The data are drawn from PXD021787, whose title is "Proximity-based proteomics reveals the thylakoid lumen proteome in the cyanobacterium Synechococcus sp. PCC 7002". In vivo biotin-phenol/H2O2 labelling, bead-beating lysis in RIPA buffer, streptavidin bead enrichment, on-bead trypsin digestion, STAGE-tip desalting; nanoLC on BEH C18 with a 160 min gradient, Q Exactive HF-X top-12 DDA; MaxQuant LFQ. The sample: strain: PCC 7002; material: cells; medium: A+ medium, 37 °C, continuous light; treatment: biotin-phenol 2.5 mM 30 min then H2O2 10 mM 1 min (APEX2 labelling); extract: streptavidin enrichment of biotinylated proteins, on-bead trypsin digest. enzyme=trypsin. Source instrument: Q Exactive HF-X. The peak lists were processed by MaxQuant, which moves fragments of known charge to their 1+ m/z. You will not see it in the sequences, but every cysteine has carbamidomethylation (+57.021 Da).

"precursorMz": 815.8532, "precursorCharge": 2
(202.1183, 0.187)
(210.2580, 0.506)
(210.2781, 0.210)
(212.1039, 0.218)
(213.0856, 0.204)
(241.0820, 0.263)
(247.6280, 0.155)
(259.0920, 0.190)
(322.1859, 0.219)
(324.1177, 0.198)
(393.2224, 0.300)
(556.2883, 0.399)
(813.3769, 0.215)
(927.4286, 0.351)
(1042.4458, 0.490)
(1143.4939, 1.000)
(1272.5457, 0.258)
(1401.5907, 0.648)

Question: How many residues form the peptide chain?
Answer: 13 residues.

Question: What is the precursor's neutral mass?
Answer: It is 1629.692 Da, since (m/z − 1.00728) × 2 gives that value.

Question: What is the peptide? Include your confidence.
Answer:
1. QTEETDNQEYAFR	near certain

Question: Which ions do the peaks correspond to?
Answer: a(2) = 202.1183, b(2)-H2O = 212.1039, b(2)-NH3 = 213.0856, EE-H2O internal = 241.0820, EE internal = 259.0920, y(2) = 322.1859, y(3) = 393.2224, y(4) = 556.2883, y(6) = 813.3769, y(7) = 927.4286, y(8) = 1042.4458, y(9) = 1143.4939, y(10) = 1272.5457, y(11) = 1401.5907

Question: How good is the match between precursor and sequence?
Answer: That is an error of +0.7 ppm, since the calculated m/z is 815.8526.

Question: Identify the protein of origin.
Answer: Phycobilisome 8.9 kDa linker polypeptide, phycocyanin-associated, rod (cpcD, P31966, Picosynechococcus sp.), residues 25 to 37.